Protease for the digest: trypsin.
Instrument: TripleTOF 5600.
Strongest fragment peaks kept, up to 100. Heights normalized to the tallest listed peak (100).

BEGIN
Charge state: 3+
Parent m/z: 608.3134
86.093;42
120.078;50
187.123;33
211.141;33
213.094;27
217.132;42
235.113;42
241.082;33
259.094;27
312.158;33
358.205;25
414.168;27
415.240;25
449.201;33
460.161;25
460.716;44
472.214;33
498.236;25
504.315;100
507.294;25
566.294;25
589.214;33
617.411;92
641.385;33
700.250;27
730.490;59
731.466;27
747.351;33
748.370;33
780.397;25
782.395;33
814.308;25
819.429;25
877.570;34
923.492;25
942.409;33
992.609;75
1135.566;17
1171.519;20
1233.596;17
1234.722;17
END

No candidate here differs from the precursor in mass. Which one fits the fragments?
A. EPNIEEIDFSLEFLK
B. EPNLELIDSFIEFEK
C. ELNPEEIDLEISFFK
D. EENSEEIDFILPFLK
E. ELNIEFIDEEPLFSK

EENSEEIDFILPFLK, option D.

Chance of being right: 99%
What each peak is:
- 504.315: y4
- 617.411: y5
- 730.490: y6
- 120.078: imm F
- 877.570: y7
- 241.082: b2-H2O
- 589.214: b5
- 259.094: b2
- 700.250: b6-H2O
- 460.161: b4
- 814.308: b7-NH3
- 1234.722: y10